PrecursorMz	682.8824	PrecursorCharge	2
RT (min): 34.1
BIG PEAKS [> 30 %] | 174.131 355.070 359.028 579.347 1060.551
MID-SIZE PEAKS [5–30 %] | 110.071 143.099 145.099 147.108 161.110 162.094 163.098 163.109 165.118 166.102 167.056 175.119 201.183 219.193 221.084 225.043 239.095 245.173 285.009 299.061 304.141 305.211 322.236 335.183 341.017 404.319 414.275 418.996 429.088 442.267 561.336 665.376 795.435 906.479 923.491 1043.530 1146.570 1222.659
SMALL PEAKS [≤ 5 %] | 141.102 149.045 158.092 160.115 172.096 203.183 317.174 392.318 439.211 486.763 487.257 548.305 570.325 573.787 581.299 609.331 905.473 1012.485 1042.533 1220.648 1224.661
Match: [iTRAQ8plex]-HQSVFSVTR
Probability correct: 90%
Alternatives: none close
Chemical formula: C53[13C]7H97N18[15N]O17 | Backbone bonds with an ion: 4 of 8 | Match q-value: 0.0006 | Precursor neutral mass: 1363.750 Da | Residues whose order the peaks leave open: S3-V4, F5-T8
Peaks accounted for: y(8) = 923.49, y(1) = 175.12, Imm-H = 110.07, b(1) = 442.27, y(7) = 795.44, whole tag = 305.21, a(1) = 414.28, y(8)-NH3 = 906.48, b(6)-H2O 2+ = 486.76, y(5) = 609.33, b(2) = 570.33, y(8)-H2O = 905.47, b(6)-NH3 2+ = 487.26, y(1)-NH3 = 158.09

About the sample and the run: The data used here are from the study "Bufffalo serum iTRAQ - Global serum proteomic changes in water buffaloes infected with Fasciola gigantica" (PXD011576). Sample species: Bos taurus. Serum depleted of abundant proteins (ProteoMiner), trypsin digested, iTRAQ 8-plex labelled, pooled, high-pH reversed-phase fractionated; nanoLC C18 on Orbitrap Fusion Lumos, positive DDA. Conditions of this sample: material: serum; extract: abundant protein depletion (ProteoMiner), tryptic peptides. Digested with trypsin. Tandem mass spectra were obtained by HCD.